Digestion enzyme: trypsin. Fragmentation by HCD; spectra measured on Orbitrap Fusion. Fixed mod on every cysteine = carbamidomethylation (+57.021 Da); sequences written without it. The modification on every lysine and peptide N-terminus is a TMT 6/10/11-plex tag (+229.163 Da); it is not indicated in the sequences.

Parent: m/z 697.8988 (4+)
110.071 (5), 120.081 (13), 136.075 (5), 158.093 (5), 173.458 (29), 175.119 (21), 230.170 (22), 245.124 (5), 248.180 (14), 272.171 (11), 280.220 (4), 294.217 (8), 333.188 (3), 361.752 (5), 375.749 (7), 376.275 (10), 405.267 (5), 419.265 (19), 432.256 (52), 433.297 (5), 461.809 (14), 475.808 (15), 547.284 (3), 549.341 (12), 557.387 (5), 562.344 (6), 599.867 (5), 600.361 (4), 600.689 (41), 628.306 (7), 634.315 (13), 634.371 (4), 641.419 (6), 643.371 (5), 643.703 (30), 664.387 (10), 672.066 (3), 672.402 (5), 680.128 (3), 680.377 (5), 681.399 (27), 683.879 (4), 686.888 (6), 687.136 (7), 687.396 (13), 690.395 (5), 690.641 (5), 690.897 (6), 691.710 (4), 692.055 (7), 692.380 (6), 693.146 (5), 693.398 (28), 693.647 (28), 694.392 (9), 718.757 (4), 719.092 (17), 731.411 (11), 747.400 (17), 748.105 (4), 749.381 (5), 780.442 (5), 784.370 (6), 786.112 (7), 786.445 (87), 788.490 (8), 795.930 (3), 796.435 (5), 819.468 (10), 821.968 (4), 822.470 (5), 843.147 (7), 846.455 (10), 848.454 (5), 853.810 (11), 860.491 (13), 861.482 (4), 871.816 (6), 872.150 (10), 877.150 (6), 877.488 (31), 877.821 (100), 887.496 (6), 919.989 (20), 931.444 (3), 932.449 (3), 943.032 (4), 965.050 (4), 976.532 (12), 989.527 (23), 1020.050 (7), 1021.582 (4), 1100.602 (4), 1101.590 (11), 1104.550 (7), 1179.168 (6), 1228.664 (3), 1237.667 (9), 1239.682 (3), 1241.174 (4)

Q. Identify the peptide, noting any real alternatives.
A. KYSIFTEKDEILSDVASR (confidence 0.99)

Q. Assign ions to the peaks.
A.
F immonium 120.08
Y immonium 136.08
y1-NH3 158.09
y1 175.12
cleaved tag 230.17
y2-NH3 245.12
b1(2+) 294.22
y3 333.19
b2(2+) 375.75
b3(2+) 419.27
y4 432.26
b4(2+) 475.81
y5 547.28
b5(2+) 549.34
b8(3+) 562.34
b6(2+) 599.87
b9(3+) 600.69
y6 634.32
b10(3+) 643.70
b7(2+) 664.39
b11(3+) 681.40
precursor-H2O(4+) 693.40
precursor-NH3(4+) 693.65
b12(3+) 719.09
y11(2+) 731.41
y7 747.40
b13(3+) 748.11
b14(3+) 786.45
y12(2+) 795.93
y12(2+) 13C 796.44
b15(3+) 819.47
b16(3+) 843.15
y13(2+) 846.46
y8 860.49
b17(3+) 872.15
y14(2+) 919.99
b10(2+) 965.05
y15(2+) 976.53
y9 989.53
y16(2+) 1020.05
y10 1104.55
b14(2+) 1179.17

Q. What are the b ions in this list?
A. b1, b2, b3, b4, b5, b6, b7, b8, b9, b10, b11, b12, b13, b14, b15, b16 and b17.